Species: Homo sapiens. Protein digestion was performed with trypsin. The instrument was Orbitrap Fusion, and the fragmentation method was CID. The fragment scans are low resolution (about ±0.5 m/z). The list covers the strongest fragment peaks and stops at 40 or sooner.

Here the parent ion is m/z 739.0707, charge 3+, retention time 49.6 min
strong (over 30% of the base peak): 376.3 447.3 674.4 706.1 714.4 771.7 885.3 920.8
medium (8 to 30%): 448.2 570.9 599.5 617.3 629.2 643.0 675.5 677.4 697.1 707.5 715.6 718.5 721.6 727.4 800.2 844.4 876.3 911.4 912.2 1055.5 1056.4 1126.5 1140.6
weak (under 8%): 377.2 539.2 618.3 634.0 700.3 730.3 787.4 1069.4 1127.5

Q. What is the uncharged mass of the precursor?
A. 2214.190 Da, i.e. (m/z − 1.00728) × 3.

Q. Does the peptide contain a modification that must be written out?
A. Yes, as follows: a TMT 6/10/11-plex tag on the N-terminus, acetylation on K15 and a TMT 6/10/11-plex tag on K17.

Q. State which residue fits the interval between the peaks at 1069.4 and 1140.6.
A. The gap equals 71.2 and corresponds to alanine (A), which has a residue mass of 71.0.

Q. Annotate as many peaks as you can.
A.
mz,ion
376.3,y1 +K[+229.1629]
447.3,y2 +A
617.3,y3 +K[+42.0106]
674.4,y4 +G
787.4,y5 +L
844.4,y6 +G
539.2,y14+++
714.4,b4
1069.4,b7 +PEE
1140.6,b8 +A
570.9,b8++
599.5,b9++ +G
643.0,b10++ +S
771.7,b13++ +SGL
800.2,b14++ +G
885.3,b15++ +K[+42.0106]
920.8,b16++ +A
634.0,b10-H2O++
677.4,b11-H2O++
706.1,b12-H2O++
911.4,b16-H2O++
377.2,y1 isotope
448.2,y2 isotope
618.3,y3 isotope
675.5,y4 isotope
715.6,b4 isotope

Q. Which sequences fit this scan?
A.
- [+229.1629]-ENQIPEEAGSSGLGK[+42.0106]AK[+229.1629] [confident, 99%]